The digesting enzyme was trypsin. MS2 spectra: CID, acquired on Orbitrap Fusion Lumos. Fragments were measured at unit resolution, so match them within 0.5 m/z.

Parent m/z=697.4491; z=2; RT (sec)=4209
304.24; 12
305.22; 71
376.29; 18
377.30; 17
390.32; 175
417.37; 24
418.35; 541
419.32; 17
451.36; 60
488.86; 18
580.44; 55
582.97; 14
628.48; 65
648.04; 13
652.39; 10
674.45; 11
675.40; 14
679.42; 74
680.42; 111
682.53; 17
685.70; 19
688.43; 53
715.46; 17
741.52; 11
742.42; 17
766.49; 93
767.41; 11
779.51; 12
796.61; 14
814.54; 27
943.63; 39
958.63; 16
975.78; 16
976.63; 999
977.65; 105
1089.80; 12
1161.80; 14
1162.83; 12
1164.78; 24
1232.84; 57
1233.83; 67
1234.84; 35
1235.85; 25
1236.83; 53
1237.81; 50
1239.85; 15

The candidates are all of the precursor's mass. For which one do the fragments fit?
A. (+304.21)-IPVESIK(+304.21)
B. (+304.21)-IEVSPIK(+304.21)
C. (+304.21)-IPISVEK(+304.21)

(C)
Totals of matched b and y ions: 6 for A, 5 for B and 11 for C.

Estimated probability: 95%
Fragment annotation:
m/z 451.36: y1 +K(+304.21)
m/z 580.44: y2 +E
m/z 679.42: y3 +V
m/z 766.49: y4 +S
m/z 976.63: y6 +PI
m/z 418.35: b1 +(+304.21)-I
m/z 628.48: b3 +PI
m/z 715.46: b4 +S
m/z 814.54: b5 +V
m/z 943.63: b6 +E
m/z 390.32: a1
m/z 688.43: prec-18^2+
m/z 419.32: b1 13C
m/z 767.41: y4 13C
m/z 977.65: y6 13C